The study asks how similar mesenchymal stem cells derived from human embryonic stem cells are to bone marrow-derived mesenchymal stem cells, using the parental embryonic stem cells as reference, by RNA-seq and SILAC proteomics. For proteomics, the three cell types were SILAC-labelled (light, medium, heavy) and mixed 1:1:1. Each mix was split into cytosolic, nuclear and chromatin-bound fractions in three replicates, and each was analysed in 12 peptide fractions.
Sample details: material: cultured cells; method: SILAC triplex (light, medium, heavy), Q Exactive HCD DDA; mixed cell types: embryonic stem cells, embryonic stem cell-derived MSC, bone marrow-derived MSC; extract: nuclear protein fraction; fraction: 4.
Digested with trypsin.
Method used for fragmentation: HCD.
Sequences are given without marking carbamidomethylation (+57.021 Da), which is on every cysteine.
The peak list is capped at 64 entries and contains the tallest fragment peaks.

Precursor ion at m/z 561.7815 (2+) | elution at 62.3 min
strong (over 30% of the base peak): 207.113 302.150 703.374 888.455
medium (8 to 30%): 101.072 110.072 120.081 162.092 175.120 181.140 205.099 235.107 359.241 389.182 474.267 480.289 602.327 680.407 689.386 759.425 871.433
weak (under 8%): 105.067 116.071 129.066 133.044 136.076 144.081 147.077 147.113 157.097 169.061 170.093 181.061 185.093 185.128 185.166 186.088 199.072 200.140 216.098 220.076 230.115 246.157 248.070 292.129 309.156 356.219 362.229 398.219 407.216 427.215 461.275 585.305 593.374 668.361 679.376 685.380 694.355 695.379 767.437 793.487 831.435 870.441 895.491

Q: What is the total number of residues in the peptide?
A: Its length is 10 residues.

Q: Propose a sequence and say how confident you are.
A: SFGQTQDLAR 0.99

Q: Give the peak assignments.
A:
101.07 immonium Q
120.08 immonium F
175.12 y1+
185.13 int. LA
186.09 int. GQ
205.10 int. FG
207.11 a2+
230.12 int. QT
235.11 b2+
246.16 y2+
292.13 b3+
359.24 y3+
407.22 y7-H2O++
474.27 y4+
585.31 y5-NH3+
602.33 y5+
703.37 y6+
831.44 y7+
870.44 y8-H2O+
871.43 y8-NH3+
888.46 y8+

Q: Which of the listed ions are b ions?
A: b2 and b3.